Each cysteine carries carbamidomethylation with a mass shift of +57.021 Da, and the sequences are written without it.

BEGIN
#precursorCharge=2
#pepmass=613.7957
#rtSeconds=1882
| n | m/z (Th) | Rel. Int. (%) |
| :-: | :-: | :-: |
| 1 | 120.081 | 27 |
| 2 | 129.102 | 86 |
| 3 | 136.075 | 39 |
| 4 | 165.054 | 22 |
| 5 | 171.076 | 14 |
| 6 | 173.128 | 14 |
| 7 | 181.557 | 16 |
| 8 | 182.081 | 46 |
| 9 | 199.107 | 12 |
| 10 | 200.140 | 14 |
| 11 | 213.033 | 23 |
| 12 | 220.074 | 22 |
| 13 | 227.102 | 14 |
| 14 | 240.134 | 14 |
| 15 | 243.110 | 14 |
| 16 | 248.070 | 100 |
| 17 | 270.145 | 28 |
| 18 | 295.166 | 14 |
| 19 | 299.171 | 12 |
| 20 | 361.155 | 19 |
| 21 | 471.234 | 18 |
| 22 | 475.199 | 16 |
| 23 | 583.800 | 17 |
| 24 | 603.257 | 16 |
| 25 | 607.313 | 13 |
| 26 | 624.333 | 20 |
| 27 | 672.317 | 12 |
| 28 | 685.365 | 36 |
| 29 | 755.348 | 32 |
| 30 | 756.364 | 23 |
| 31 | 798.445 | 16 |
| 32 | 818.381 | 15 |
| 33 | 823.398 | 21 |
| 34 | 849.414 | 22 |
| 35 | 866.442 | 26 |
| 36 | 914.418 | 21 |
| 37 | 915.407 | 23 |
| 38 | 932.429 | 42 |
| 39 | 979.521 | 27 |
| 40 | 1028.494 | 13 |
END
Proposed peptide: SCLNQKSNLY [0.99]
Chemical formula: C51H83N15O18S
Monoisotopic mass: 1225.5761 Da
Precursor error: +0.6 ppm
Observed mass: 1225.577 Da
Matched peaks:
136.075 immonium Y
182.081 y1
220.074 a2
243.110 int NQ
248.070 b2
295.166 y2
361.155 b3
475.199 b4
603.257 b5
607.313 y5-NH3
624.333 y5
818.381 b7
849.414 y7-NH3
866.442 y7
914.418 b8-H2O
915.407 b8-NH3
932.429 b8
979.521 y8
1028.494 b9-NH3

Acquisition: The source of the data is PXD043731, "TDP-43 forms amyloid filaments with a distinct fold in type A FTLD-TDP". Sample: Homo sapiens. The sample was digested using chymotrypsin. MS instrument: Orbitrap Eclipse | fragmentation: HCD.